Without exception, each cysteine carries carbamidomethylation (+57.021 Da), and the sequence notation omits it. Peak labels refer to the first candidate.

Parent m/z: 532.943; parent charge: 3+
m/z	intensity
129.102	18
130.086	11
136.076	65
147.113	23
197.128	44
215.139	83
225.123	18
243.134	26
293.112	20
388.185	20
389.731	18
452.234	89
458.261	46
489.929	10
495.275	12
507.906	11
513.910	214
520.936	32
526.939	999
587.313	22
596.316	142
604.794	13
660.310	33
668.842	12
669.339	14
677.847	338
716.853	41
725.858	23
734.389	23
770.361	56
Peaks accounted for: y1 147.113 | y6^2+ 389.731 | y7^2+ 458.261 | y9^2+ 596.316 | y10^2+ 677.847 | y10^3+ 452.234 | y11^2+ 734.389 | y11^3+ 489.929 | b2 243.134 | b11^2+ 725.858 | y1-H2O 129.102 | y1-NH3 130.086 | y9-H2O^2+ 587.313 | y10-H2O^2+ 668.842 | y10-NH3^2+ 669.339 | b2-H2O 225.123 | b3-H2O 388.185 | b10-H2O^2+ 660.310 | b11-H2O^2+ 716.853 | a2 215.139 | precursor-H2O^3+ 526.939 | YE internal 293.112 | Y immonium 136.076
Top candidate: ELYEFHNRTFLK
Confidence in the match: 0.99
Formula: C75H109N19O20; Bond coverage: 6 of 11; Stretches of unproven order: E4-F5, N7-L11

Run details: Recorded for this sample: run type: standard. Acquired with HCD fragmentation. Material: synthetic peptides.